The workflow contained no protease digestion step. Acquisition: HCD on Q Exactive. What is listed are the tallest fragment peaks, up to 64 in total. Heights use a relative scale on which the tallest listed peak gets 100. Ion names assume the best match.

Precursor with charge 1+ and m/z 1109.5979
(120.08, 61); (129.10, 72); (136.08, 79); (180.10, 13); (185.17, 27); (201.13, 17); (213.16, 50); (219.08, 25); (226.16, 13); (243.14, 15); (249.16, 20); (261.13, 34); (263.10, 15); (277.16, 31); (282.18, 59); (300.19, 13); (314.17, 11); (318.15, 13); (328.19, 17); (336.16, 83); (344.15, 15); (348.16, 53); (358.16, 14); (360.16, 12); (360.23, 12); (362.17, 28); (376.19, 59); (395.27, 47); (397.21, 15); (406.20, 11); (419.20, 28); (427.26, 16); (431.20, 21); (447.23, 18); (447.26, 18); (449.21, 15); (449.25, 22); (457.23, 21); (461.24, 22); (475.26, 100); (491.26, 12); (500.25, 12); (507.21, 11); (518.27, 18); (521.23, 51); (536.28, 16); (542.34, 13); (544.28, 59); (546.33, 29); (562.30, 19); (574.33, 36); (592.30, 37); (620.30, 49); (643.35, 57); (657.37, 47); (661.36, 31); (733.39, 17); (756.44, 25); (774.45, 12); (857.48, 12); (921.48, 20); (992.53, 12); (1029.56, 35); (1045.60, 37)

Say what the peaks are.
336.16: y3; 449.25: y4; 536.28: y5; 213.16: b2; 360.23: b3; 475.26: b4; 574.33: b5; 661.36: b6; 774.45: b7; 921.48: b8; 992.53: b9; 318.15: y3-H2O; 518.27: y5-H2O; 643.35: b6-H2O; 756.44: b7-H2O; 857.48: b8-CH4SO; 185.17: a2; 447.26: a4; 546.33: a5; 1045.60: p-CH4SO; 282.18: int(VSI-H2O); 300.19: int(VSI); 348.16: int(SIM(+15.99)); 362.17: int(FDV); 376.19: int(LFD); 419.20: int(SIM(+15.99)A); 447.23: int(VSIM(+15.99)); 449.21: int(FDVS); 120.08: imm. F

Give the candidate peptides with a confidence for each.
#1 VLFDVSIM(+15.99)AV (prob. 0.99)

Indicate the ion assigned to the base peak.
What appears at m/z 475.26 is b4, namely the first 4 residues (VLFD), charge 1+.